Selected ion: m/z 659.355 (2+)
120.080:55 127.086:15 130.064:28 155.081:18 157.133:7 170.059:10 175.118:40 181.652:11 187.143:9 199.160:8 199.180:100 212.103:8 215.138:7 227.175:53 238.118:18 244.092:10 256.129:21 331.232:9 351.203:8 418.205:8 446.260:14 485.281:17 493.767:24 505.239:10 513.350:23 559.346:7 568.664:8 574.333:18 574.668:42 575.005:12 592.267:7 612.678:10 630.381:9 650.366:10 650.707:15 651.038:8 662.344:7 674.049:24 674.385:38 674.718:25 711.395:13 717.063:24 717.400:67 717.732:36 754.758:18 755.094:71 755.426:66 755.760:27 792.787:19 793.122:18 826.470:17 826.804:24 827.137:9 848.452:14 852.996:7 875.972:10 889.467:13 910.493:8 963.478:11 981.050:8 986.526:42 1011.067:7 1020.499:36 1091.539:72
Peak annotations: 331.232 [y3 +LAK]; 446.260 [y4 +D]; 559.346 [y5 +L]; 630.381 [y6 +A]; 848.452 [y8 +MS]; 963.478 [y9 +D]; 1020.499 [y10 +G]; 1091.539 [y11 +A]; 227.175 [b2 +IL]; 199.180 [a2]; 244.092 [internal AGD]
ID: ILAGDMSALDLAK
Estimated confidence: 0.99
PTMs: none
Calculated mass: 1316.7010 Da
Matched intensity: 24%
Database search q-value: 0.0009
Order taken from the database: M6-S7, L11-K13

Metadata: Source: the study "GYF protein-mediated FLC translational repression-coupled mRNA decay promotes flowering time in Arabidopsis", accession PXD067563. Material from Arabidopsis thaliana was analysed. The sample: material: seedlings; time: 1 week old; genotype: wild type; treatment: GFP-Trap pull-down; extract: GFP-Trap immunoprecipitate, on-bead digest. Digestion of the proteins employed trypsin. Run on Orbitrap Eclipse, fragmented with HCD.